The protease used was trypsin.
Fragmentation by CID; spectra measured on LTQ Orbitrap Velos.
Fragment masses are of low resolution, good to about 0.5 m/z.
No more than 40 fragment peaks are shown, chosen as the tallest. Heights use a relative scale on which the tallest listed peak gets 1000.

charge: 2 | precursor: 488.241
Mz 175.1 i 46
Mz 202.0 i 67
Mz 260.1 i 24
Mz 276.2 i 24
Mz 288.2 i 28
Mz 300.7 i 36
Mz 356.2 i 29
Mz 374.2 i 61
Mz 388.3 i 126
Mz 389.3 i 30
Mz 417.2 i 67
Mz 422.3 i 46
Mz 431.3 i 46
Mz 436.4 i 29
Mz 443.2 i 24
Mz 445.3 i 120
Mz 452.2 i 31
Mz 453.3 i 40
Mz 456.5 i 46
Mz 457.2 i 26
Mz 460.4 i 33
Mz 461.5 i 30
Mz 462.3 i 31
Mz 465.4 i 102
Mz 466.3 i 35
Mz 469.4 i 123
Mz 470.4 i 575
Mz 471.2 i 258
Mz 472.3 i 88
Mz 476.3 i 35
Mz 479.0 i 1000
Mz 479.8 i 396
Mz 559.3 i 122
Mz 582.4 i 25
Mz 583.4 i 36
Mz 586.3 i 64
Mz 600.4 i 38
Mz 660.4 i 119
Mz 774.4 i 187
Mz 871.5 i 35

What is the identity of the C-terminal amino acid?
K = lysine.

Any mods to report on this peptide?
Nope.

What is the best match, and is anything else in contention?
NSNTSPVEK
Match confidence: almost certain
Close rivals: none in contention

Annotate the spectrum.
* 202.0 = b2
* 276.2 = y2
* 288.2 = a3
* 417.2 = b4
* 431.3 = y8^2
* 472.3 = y4
* 476.3 = a5
* 479.0 = precursor-18^2
* 559.3 = y5
* 583.4 = b6-18
* 660.4 = y6
* 774.4 = y7

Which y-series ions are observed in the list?
y2, y4, y5, y6, y7 and y8.

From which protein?
Toxin A (tcdA, P16154), residues 87 to 95; number of other genes with the same peptide: 7.

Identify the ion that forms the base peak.
m/z 479.0, ion precursor-18^2, the whole peptide after loss of water.

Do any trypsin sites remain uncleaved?
Count: 0.